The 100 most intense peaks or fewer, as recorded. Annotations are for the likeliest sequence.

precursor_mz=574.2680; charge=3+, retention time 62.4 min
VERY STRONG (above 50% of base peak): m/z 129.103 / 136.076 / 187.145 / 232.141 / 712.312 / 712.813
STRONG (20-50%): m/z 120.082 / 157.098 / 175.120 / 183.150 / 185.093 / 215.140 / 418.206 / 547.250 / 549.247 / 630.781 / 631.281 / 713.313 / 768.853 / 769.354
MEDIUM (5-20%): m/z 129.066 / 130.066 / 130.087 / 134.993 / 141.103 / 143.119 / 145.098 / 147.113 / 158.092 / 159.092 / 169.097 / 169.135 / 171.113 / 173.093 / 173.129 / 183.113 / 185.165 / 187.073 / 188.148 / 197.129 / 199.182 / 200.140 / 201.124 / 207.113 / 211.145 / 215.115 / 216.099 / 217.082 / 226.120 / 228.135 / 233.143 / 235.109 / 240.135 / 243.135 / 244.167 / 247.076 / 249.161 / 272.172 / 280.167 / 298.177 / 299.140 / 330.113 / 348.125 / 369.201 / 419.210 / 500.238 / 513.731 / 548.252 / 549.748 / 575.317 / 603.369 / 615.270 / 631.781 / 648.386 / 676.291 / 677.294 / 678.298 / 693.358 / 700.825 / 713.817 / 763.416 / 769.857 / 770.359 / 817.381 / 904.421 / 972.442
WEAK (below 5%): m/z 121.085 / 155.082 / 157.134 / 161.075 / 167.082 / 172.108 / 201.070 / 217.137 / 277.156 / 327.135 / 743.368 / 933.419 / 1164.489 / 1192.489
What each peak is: no ion series assigned
Interpretation: no reliable match
Measured neutral mass: 1719.782 Da

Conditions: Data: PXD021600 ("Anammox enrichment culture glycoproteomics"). The study's record names Candidatus Kuenenia stuttgartensis and Candidatus Brocadia sapporoensis. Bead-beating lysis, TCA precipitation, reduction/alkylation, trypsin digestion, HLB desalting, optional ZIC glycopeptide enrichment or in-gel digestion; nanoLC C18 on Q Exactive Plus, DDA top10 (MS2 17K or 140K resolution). Experimental condition: material: enrichment culture biomass. Digestion: trypsin. Fragmentation was carried out by HCD.